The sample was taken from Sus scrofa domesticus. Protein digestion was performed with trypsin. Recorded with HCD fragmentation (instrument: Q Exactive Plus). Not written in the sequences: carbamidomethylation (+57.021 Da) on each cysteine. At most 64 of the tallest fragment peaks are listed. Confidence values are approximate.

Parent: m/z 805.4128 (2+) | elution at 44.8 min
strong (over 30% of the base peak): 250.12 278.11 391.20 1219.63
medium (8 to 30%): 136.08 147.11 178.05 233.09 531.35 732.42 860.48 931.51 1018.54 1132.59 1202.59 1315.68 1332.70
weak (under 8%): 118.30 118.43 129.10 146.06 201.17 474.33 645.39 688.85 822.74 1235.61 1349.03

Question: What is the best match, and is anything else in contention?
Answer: NYISNSAQSNGTLIK (prob. 99%)

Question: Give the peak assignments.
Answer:
y_1-H2O	129.10
immonium Y	136.08
y_1	147.11
a_2	250.12
b_2	278.11
b_3	391.20
y_4	474.33
y_5	531.35
y_6	645.39
y_7	732.42
y_8	860.48
y_9	931.51
y_10	1018.54
y_11	1132.59
y_12-NH3	1202.59
y_12	1219.63
y_13-NH3	1315.68
y_13	1332.70

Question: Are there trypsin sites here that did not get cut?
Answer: No missed sites.